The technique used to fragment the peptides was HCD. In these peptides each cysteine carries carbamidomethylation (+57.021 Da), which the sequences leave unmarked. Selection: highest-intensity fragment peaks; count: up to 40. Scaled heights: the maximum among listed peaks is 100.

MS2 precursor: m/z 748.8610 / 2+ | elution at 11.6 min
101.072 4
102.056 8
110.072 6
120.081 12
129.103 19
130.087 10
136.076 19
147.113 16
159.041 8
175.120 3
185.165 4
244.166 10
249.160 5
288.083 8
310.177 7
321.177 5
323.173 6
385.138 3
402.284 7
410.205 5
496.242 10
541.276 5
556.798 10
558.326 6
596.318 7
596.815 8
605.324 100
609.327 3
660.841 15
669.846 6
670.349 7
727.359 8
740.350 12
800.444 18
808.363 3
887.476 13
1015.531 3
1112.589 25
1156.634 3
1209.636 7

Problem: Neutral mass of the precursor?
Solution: From (m/z − 1.00728) × 2 we get 1495.707 Da.

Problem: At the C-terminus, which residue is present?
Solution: Lysine, K.

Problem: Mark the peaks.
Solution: 147.113 is y1 +K | 402.284 is y3 +RV | 800.444 is y6 +PWD | 887.476 is y7 +S | 1015.531 is y8 +Q | 1112.589 is y9 +P | 556.798 is y9 2+ | 1209.636 is y10 +P | 605.324 is y10 2+ | 669.846 is y11 2+ +E | 159.041 is b1 +(carb)-D | 288.083 is b2 +E | 385.138 is b3 +P | 129.103 is y1-H2O | 130.087 is y1-NH3 | 596.318 is y10-H2O 2+ | 596.815 is y10-NH3 2+ | 660.841 is y11-H2O 2+ | 740.350 is p-NH3 2+ | 323.173 is PPQ internal | 410.205 is PPQS internal | 101.072 is imm(Q) | 102.056 is imm(E) | 670.349 is y11 2+ M+1

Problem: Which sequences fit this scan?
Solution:
* (carb)-DEPPQSPWDRVK, near certain

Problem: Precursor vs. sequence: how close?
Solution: Error +1.3 ppm vs. calculated m/z 748.8601.

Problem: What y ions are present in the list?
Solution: y1, y3, y6, y7, y8, y9, y10 and y11.